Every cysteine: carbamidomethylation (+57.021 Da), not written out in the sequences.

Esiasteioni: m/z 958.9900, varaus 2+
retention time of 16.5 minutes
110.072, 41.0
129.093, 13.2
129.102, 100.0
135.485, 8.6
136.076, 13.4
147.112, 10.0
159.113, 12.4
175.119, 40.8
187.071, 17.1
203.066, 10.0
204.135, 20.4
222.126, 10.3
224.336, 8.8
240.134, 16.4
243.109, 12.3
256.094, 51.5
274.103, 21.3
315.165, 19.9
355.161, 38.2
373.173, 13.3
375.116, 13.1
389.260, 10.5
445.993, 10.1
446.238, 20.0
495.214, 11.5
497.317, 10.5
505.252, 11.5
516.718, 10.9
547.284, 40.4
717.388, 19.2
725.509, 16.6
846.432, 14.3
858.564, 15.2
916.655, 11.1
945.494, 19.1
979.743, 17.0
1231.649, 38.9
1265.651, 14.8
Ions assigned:
| m/z | ion |
|---|---|
| 147.112 | y1+ |
| 204.135 | y2+ |
| 446.238 | y4+ |
| 547.284 | y5+ |
| 717.388 | y7+ |
| 846.432 | y8+ |
| 945.494 | y9+ |
| 1231.649 | y12+ |
| 187.071 | b2+ |
| 274.103 | b3+ |
| 373.173 | b4+ |
| 129.102 | y1-H2O+ |
| 315.165 | y3-NH3+ |
| 256.094 | b3-H2O+ |
| 355.161 | b4-H2O+ |
| 203.066 | internal-DS |
| 243.109 | internal-NQ |
Candidates: {"ADSVANQGTKVEGITNQGK": 0.99}
Mods: none; Theoretical neutral mass: 1915.9599 Da; Precursor mass error: +2.9 ppm; Neutral mass: 1915.965 Da; Order not shown by the fragments: A1-D2, A5-Q7, G8-K10, G13-I14, N16-Q17

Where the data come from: The sample was taken from Homo sapiens. Recorded for this sample: material: primary fibroblasts; treatment: untreated control; extract: nuclear protein fraction; method: LC-MS/MS Q Exactive, data-dependent, label-free. Proteins were cut into peptides with trypsin. The spectra were recorded with HCD fragmentation.